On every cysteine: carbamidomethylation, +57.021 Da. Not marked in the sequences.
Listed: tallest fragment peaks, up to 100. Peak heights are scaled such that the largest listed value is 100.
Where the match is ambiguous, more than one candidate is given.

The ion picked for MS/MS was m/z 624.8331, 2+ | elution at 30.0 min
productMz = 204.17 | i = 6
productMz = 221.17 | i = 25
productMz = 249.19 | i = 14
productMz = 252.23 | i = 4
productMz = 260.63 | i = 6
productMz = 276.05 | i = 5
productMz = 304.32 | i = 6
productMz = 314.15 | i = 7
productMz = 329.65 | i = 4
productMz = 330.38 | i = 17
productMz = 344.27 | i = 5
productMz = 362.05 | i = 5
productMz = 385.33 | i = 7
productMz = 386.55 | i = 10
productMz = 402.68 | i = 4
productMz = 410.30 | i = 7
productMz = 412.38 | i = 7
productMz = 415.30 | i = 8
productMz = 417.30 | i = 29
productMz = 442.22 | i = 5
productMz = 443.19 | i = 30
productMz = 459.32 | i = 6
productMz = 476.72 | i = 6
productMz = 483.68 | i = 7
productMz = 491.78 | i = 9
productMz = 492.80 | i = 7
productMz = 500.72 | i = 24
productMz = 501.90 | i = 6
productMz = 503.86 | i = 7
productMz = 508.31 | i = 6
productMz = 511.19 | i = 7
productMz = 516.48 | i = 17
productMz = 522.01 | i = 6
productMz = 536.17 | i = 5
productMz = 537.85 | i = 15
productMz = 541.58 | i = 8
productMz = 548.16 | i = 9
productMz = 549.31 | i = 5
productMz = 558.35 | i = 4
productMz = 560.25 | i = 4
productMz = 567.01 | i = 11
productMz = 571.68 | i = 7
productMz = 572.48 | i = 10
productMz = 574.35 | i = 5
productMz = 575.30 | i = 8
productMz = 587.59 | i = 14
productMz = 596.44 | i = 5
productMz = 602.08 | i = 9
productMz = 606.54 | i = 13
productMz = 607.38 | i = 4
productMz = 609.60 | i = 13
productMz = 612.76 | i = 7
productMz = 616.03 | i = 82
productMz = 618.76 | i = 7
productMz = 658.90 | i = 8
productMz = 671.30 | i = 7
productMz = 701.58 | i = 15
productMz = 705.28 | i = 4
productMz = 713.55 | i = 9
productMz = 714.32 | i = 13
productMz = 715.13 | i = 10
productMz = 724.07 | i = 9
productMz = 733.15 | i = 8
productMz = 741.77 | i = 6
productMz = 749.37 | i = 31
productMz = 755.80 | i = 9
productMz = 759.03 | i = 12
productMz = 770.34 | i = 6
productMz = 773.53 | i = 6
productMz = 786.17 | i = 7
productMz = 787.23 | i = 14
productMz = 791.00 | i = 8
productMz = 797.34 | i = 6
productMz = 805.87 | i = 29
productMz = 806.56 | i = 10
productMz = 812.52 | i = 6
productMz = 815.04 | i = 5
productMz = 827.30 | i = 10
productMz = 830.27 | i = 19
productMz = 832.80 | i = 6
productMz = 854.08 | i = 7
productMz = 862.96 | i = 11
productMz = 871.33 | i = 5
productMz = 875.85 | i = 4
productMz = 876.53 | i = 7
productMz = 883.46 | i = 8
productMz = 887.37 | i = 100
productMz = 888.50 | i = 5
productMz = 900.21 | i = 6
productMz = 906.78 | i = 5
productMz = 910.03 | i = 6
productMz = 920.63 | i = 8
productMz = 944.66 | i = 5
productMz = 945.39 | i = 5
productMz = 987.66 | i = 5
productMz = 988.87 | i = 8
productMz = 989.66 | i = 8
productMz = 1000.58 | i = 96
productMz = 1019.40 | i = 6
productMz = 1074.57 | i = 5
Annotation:
y2	304.32
y3	417.30
y4	516.48
y5	587.59
y6	701.58
y7	830.27
y8	887.37
y9	1000.58
b2	249.19
b5	548.16
b10	1074.57
y7-H2O	812.52
b3-H2O	344.27
a2	221.17
p-H2O++	616.03
y8 isotope	888.50
Suggested sequence: TFIGENAVLER
Chance of being right: 99%
Modified residues: none; Chemical formula: C55H89N15O18; Theoretical neutral mass: 1247.6510 Da; Matched intensity: 39%; Cleavages seen: 9 of 10; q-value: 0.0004; From protein: Glucose-1-phosphate adenylyltransferase (glgC_1, A0A136WBF5); Position in protein: 334-344; Protein's organism: Anaerotignum neopropionicum; Order not shown by the fragments: T1-F2

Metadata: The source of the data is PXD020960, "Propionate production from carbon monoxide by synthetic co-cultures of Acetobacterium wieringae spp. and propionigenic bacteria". Species in the dataset: Acetobacterium wieringae and Anaerotignum neopropionicum DSM 3847. Conditions of this sample: strain: Acetobacterium wieringae strain JM + Anaerotignum neopropionicum DSM 3847; material: cell pellet; treatment: carbon monoxide with 20 mM acetate; medium: basal medium with 1 mM formate, 0.1 g/L yeast extract, 20 mM acetate, CO/N2/CO2 (50:30:20) headspace; time: day 15; extract: SDS lysate, in-gel trypsin digest; fraction: gel slice 1. Digestion protease: trypsin. Mass spectrometer LTQ Orbitrap, fragmentation CID. Expect fragment mass errors of up to 0.5 m/z.